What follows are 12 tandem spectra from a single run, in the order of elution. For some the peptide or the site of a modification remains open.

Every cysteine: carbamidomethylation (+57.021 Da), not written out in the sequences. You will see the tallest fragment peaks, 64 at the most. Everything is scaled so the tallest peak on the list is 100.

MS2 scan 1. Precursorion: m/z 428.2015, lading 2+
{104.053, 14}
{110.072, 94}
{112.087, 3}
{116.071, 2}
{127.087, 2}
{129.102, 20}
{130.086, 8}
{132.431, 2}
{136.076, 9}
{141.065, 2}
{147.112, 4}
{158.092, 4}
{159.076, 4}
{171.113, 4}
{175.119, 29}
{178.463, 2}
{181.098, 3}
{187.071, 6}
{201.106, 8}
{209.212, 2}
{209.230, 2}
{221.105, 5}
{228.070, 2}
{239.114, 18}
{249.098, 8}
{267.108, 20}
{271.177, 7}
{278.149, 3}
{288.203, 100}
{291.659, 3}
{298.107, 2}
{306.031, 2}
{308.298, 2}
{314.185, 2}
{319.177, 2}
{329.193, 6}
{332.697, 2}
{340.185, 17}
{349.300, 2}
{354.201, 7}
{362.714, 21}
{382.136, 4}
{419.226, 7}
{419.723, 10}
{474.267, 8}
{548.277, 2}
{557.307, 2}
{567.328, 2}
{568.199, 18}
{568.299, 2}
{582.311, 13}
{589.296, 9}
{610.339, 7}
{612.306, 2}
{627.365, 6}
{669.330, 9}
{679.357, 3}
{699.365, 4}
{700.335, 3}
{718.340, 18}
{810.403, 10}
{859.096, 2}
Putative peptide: HEDADIR
Confidence in the match: secure
Share of listed intensity explained: 59% | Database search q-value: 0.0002 | Organism: Homo sapiens
Peak assignments:
- 175.119: y1 +R
- 288.203: y2 +I
- 474.267: y4 +AD
- 589.296: y5 +D
- 718.340: y6 +E
- 267.108: b2 +HE
- 382.136: b3 +D
- 568.199: b5 +AD
- 158.092: y1-NH3
- 271.177: y2-NH3
- 249.098: b2-H2O
- 239.114: a2
- 159.076: internal DA-CO
- 187.071: internal DA
- 110.072: immonium H
- 112.087: immonium R-NH3

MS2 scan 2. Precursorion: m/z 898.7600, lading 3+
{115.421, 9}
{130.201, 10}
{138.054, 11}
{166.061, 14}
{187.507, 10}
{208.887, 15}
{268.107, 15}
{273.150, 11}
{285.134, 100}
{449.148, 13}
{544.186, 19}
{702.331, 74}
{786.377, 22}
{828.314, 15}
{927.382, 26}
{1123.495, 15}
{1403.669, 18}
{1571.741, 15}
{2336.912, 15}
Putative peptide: FHPDTDDVPVPAPAGDQKEVDTSEK
Confidence in the match: uncertain
Peak assignments:
- 1403.669: y13
- 702.331: y13++
- 1571.741: y15 +PA
- 786.377: y15++
- 285.134: b2 +FH
- 828.314: b7
- 927.382: b8 +V
- 1123.495: b10 +PV
- 544.186: internal PDTDD

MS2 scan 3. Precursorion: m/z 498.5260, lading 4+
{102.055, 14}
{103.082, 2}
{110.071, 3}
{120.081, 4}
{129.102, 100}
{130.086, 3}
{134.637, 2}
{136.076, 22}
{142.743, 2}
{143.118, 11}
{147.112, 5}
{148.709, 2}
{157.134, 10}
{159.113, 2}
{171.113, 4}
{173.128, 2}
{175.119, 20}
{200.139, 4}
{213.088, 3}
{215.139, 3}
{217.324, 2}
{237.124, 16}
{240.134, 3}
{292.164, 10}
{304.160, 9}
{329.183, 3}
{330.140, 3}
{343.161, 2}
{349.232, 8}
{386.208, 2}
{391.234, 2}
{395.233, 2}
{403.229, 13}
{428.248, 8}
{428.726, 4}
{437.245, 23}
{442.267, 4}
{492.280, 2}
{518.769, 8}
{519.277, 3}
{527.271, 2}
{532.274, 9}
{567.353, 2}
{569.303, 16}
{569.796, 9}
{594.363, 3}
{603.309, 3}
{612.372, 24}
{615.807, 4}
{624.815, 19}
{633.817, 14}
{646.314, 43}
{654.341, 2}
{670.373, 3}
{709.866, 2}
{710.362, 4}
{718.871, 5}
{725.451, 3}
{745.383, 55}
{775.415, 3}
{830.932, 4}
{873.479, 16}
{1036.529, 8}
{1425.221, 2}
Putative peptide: LAKELGLETYKVNEVER
Confidence in the match: secure
Share of listed intensity explained: 67% | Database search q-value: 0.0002 | Organism: Homo sapiens
Peak assignments:
- 175.119: y1 +R
- 304.160: y2 +E
- 403.229: y3 +V
- 532.274: y4 +E
- 646.314: y5 +N
- 745.383: y6 +V
- 873.479: y7 +K
- 437.245: y7++
- 1036.529: y8 +Y
- 518.769: y8++
- 569.303: y9++ +T
- 633.817: y10++ +E
- 718.871: y12++ +GL
- 775.415: y13++ +L
- 442.267: b4
- 612.372: b6 +LG
- 725.451: b7 +L
- 386.208: y3-NH3
- 428.726: y7-NH3++
- 624.815: y10-H2O++
- 709.866: y12-H2O++
- 710.362: y12-NH3++
- 830.932: y14-H2O++
- 594.363: b6-H2O
- 157.134: a2
- 143.118: internal LG-CO
- 171.113: internal LG
- 200.139: internal AK
- 292.164: internal YK
- 329.183: internal AKE
- 343.161: internal VNE
- 391.234: internal YKV
- 428.248: internal KELG
- 492.280: internal TYKV
- 102.055: immonium E
- 136.076: immonium Y

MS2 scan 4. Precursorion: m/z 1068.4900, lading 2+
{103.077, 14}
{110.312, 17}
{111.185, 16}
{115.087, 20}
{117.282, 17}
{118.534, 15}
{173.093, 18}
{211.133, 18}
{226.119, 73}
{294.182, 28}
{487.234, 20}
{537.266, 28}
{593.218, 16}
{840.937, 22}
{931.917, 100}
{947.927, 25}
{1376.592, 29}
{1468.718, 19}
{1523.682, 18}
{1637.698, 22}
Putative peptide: TATPQNFSNYESMKQDFK
Confidence in the match: probable
Share of listed intensity explained: 59% | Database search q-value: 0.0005 | Organism: Homo sapiens
Peak assignments:
- 294.182: y2 +FK
- 537.266: y4 +QD
- 1376.592: y11
- 1523.682: y12 +F
- 1637.698: y13 +N
- 931.917: y15++ +PQ
- 173.093: b2 +TA
- 226.119: internal PQ

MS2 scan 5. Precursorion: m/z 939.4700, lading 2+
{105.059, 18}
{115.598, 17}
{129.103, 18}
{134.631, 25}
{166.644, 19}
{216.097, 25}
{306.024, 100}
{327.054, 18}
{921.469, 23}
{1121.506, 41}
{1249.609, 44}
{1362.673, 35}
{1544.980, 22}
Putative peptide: NTSNVIKEESELVEMR
Confidence in the match: probable
Share of listed intensity explained: 36% | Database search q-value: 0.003 | Organism: Homo sapiens
Peak assignments:
- 1121.506: y9
- 1249.609: y10 +K
- 1362.673: y11 +I
- 216.097: b2 +NT

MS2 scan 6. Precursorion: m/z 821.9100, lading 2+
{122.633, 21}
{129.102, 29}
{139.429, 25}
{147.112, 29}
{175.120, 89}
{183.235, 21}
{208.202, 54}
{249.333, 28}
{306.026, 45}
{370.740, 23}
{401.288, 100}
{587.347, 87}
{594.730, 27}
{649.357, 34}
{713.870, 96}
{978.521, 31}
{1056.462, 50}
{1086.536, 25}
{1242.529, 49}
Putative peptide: SEERYYIDADLLR
Confidence in the match: secure
Share of listed intensity explained: 62% | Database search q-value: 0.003 | Organism: Homo sapiens
Peak assignments:
- 175.120: y1 +R
- 401.288: y3 +LL
- 587.347: y5 +AD
- 978.521: y8 +YID
- 649.357: y10++ +RY
- 713.870: y11++ +E
- 1056.462: b8
- 1242.529: b10 +AD

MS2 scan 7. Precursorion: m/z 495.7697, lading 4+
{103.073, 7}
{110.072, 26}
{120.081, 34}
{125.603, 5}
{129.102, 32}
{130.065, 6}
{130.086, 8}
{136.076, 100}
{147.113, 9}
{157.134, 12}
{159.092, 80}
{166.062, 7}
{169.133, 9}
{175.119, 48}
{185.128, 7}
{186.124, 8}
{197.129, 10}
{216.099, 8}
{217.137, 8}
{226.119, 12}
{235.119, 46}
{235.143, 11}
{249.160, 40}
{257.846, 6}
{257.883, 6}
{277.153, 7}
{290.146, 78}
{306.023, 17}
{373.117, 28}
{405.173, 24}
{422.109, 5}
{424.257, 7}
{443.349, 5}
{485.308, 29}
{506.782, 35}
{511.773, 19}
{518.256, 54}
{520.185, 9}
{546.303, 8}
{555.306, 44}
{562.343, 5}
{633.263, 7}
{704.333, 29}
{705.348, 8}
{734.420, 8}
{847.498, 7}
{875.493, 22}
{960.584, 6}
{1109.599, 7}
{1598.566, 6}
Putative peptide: KKGFTTAILTNTWLDDR
Confidence in the match: secure
Share of listed intensity explained: 44% | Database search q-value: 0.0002 | Organism: Homo sapiens
Peak assignments:
- 175.119: y1 +R
- 290.146: y2 +D
- 405.173: y3 +D
- 518.256: y4 +L
- 704.333: y5 +W
- 129.102: b2++ +KK
- 562.343: b5 +GFT
- 734.420: b7 +TA
- 847.498: b8 +I
- 424.257: b8++
- 960.584: b9 +L
- 157.134: internal AI-CO
- 185.128: internal AI
- 186.124: internal KG
- 216.099: internal TN
- 120.081: immonium F
- 159.092: immonium W

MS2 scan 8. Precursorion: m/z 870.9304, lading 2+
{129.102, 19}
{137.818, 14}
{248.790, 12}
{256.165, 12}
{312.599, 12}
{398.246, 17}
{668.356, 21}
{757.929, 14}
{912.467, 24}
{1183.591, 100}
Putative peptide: AALAACPSSPFPPAMPR
Confidence in the match: probable
Share of listed intensity explained: 71% | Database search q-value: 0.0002 | Organism: Homo sapiens
Peak assignments:
- 668.356: y6
- 912.467: y8 +PF
- 1183.591: y11 +PSS
- 256.165: b3 +AAL
- 398.246: b5 +AA

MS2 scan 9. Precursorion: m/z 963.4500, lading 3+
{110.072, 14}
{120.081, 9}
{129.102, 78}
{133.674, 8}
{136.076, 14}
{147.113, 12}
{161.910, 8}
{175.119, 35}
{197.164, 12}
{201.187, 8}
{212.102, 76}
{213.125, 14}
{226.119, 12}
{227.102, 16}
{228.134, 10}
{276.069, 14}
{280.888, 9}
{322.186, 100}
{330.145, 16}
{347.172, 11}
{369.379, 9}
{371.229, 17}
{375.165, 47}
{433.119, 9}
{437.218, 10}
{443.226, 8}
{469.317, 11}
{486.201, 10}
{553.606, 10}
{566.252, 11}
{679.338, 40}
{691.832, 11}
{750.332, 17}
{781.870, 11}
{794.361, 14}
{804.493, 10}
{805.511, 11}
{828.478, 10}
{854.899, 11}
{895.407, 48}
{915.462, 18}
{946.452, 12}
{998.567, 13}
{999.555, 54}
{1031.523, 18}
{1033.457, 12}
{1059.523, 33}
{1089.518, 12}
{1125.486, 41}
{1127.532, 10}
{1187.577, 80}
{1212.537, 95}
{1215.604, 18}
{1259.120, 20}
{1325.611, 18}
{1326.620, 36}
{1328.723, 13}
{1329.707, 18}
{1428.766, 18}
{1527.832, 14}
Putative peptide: unassigned

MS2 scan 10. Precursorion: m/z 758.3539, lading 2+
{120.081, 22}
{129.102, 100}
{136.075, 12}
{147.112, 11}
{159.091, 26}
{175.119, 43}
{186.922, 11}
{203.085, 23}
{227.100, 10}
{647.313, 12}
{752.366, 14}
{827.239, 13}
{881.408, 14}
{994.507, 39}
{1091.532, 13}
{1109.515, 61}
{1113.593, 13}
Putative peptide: M[Oxidation]MKDLEALMFDR
Confidence in the match: uncertain
Competing matches: MM[Oxidation]KDLEALMFDR [outside chance]
Same sequence; the site is what is uncertain.
Organism: Homo sapiens
Peak assignments (first sequence):
- 175.119: y1 +R
- 752.366: y6
- 881.408: y7 +E
- 1109.515: y9 +DL
- 120.081: immonium F

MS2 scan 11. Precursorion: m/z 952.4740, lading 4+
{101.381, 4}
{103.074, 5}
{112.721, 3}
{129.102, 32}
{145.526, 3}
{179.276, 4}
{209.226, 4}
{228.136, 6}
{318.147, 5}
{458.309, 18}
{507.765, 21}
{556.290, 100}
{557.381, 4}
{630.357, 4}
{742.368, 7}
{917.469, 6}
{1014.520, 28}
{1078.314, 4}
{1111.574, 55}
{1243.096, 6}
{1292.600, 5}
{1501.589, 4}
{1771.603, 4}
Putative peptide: IKPGYMGTAASCYDVQVIDDKGNVLPPGTEGDIGIR
Confidence in the match: uncertain
Peak assignments:
- 458.309: y4
- 630.357: y6 +GD
- 917.469: y9 +GTE
- 1014.520: y10 +P
- 507.765: y10++
- 1111.574: y11 +P
- 556.290: y11++
- 742.368: y7-NH3
- 228.136: internal VQ
- 318.147: internal PGY

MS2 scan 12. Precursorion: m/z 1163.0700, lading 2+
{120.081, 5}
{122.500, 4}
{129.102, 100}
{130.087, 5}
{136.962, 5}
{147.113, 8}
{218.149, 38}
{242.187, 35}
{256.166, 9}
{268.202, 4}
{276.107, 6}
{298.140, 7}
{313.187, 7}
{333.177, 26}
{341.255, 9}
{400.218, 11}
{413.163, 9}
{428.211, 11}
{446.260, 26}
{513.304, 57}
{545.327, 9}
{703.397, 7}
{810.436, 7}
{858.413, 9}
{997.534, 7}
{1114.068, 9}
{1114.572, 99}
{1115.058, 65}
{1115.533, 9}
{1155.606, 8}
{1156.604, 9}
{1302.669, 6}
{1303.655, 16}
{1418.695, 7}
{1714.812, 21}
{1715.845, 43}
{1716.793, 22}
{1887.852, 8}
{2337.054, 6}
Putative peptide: not identified

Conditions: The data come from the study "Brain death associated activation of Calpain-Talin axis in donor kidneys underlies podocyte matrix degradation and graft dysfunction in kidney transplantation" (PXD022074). The specimen is from Homo sapiens. The study asks whether proteolytic degradation of podocyte cytoskeletal proteins in kidneys donated after brain death relates to post-transplant graft dysfunction. Pooled donor kidney biopsies from suboptimal and good outcome groups were separated by SDS-PAGE, and gel lanes were cut into slices for protein topography and migration analysis (PROTOMAP). Each pool was run in two aliquot lanes. Experimental condition: run type: fraction series; material: kidney cortex biopsy, pooled; fraction: gel slice 12. Digestion of the proteins employed trypsin. The mass spectrometer used for acquisition was Q Exactive HF.